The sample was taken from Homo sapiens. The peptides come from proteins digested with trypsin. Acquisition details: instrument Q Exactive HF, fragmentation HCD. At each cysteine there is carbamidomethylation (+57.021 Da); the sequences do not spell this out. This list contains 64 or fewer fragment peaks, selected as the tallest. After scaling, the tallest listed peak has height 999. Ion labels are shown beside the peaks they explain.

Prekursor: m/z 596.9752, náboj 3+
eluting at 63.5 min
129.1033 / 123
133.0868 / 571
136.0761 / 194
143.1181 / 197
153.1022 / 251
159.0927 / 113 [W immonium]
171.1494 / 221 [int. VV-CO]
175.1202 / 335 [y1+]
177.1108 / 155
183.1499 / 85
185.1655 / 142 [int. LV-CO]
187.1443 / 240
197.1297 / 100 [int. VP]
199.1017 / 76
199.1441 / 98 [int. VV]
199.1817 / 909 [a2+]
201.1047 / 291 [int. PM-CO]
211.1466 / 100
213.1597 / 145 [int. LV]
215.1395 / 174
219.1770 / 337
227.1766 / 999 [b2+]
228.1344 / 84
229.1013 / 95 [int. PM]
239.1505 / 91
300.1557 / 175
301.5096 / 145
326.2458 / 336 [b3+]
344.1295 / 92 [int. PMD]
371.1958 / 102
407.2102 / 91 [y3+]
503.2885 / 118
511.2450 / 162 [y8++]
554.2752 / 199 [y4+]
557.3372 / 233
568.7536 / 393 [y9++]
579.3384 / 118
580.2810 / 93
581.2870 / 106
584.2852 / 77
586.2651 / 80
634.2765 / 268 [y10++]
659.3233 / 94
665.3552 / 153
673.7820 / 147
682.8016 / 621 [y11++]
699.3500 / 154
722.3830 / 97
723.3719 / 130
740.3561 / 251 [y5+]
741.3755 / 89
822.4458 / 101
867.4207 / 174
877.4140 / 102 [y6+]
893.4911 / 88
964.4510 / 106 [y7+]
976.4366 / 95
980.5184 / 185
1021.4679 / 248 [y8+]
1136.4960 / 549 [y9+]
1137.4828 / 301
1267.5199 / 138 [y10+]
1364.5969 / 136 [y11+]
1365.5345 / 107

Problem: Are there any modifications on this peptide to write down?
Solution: Negative.

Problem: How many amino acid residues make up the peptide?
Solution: The peptide has 15 residues.

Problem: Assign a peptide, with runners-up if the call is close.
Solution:
1. LLVVPMDGSHWFTMR (confidence 0.99)

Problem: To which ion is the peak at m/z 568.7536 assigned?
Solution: m/z 568.7536 is assigned as y9++, that is, the last 9 residues (DGSHWFTMR), charge 2+.